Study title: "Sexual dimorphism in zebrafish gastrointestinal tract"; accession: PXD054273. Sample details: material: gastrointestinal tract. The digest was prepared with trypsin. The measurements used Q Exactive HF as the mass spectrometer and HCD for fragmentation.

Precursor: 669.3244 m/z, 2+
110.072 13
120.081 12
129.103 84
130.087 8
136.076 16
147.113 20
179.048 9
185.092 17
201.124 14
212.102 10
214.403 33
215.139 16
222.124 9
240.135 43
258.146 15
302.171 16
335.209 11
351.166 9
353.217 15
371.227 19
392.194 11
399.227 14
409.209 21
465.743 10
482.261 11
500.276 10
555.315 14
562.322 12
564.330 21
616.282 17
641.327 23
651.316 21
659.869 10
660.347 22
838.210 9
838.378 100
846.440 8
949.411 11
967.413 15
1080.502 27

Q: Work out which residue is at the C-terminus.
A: The residue is lysine (K).

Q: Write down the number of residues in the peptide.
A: Residues: 11.

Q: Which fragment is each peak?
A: 129.103 = y1-H2O, 130.087 = y1-NH3, 136.076 = imm(Y), 147.113 = y1, 240.135 = b2-H2O, 258.146 = b2, 353.217 = b3-H2O, 371.227 = b3, 392.194 = y3, 482.261 = b4-H2O, 500.276 = b4, 838.378 = y7, 949.411 = y8-H2O, 967.413 = y8, 1080.502 = y9

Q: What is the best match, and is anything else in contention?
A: EKLEPYADNMK
Match confidence: 99%

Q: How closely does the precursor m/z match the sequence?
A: Theoretical m/z = 669.3239, thus error = +0.7 ppm.

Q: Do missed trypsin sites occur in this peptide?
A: 1: after K2.

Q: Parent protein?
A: Apolipoprotein A-IV b, tandem duplicate 2 isoform X1 (apoa4b.2, A0AC58HH79), residues 175 to 185 (not unique: other genes encoding it, 1).